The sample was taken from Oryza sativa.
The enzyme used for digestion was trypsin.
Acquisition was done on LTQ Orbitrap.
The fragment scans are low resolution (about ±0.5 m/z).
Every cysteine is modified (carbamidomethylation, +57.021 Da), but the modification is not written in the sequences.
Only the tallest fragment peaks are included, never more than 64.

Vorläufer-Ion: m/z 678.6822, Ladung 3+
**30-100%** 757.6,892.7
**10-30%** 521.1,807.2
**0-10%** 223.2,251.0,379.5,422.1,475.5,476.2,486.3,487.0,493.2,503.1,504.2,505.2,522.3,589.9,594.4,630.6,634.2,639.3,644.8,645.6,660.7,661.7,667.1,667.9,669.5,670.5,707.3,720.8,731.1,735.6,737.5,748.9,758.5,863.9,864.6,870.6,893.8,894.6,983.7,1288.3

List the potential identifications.
  SYGNVPQPHAILYYQQR, 99%

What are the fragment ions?
* 644.8 = y10++
* 757.6 = y12++ +PQ
* 807.2 = y13++ +V
* 863.9 = y14++ +N
* 892.7 = y15++ +G
* 251.0 = b2 +SY
* 521.1 = b5 +GNV
* 639.3 = b12++
* 720.8 = b13++ +Y
* 503.1 = b5-H2O
* 504.2 = b5-NH3
* 223.2 = a2
* 493.2 = a5
* 505.2 = b5-NH3 iso1
* 522.3 = b5 iso1